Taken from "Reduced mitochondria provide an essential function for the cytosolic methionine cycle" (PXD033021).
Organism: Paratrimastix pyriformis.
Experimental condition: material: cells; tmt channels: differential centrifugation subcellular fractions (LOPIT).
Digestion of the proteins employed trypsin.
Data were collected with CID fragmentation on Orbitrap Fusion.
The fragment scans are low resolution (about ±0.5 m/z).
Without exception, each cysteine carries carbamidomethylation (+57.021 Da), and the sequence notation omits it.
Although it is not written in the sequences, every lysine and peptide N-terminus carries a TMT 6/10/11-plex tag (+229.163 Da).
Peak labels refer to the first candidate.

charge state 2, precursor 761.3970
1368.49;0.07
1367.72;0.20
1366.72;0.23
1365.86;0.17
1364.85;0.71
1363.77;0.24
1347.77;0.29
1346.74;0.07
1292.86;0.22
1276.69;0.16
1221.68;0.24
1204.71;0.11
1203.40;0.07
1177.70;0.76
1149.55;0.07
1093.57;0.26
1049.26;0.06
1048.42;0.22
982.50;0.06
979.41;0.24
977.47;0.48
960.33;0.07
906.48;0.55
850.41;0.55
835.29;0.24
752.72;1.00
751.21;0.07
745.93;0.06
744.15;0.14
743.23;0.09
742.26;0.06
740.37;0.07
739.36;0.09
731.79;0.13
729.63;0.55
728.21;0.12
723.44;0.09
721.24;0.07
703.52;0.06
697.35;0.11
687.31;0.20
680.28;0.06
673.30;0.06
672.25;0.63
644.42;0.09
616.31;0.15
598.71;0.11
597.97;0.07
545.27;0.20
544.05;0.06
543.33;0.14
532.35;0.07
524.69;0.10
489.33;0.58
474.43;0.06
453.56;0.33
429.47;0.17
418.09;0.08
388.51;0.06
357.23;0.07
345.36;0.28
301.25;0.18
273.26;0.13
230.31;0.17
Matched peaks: 345.36: y3; 474.43: y4; 545.27: y5; 616.31: y6; 687.31: y7; 850.41: y8; 979.41: y9; 1093.57: y10; 1221.68: y11; 301.25: b1; 429.47: b2; 543.33: b3; 672.25: b4; 835.29: b5; 906.48: b6; 977.47: b7; 1048.42: b8; 1177.70: b9; 1276.69: b10; 1347.77: b11; 1203.40: y11-H2O; 960.33: b7-NH3; 273.26: a1; 644.42: a4; 1149.55: a9; 752.72: precursor-H2O^2+; 673.30: b4 isotope; 1049.26: b8 isotope
Rank 1: AQNEYAAAEVAR - very high
Mods: only the fixed ones
Theoretical neutral mass: 1520.7786 Da
Bond coverage: 11 of 11
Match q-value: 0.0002
Organism: Paratrimastix pyriformis
Stretches of unproven order: none